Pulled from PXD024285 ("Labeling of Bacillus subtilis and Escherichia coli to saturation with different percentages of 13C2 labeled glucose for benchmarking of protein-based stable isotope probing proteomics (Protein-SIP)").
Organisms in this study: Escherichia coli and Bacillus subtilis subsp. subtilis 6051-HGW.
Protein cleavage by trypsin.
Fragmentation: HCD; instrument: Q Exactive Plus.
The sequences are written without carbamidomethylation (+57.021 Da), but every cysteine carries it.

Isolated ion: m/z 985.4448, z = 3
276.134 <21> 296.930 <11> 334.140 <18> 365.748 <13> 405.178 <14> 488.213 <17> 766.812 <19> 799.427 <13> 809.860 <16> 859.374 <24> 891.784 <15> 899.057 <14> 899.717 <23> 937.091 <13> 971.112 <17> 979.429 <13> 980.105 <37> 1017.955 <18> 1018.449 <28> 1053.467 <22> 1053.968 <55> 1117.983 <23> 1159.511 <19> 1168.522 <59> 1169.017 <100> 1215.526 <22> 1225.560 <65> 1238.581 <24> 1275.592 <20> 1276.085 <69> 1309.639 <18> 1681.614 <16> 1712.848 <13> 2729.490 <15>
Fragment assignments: b3 = 276.13 | int(GFE) = 334.14 | b4 = 405.18 | b5-H2O = 488.21 | y6 = 799.43 | p-H2O^3+ = 979.43 | y16^2+ = 1017.96 | y16^2+ M+1 = 1018.45 | y17^2+ = 1053.47 | y18^2+ = 1117.98 | y19-H2O^2+ = 1159.51 | y19^2+ = 1168.52 | y19^2+ M+1 = 1169.02 | y9 = 1238.58 | y21^2+ = 1275.59 | y10 = 1309.64
Rank 1: AGFETLTEAGYQPELAYFECLHELK and a calcium ion in place of two protons (+37.947 Da), position not fixed by the fragments
Match confidence: 0.40
Other candidates: other (0.60)
Observed mass: 2953.313 Da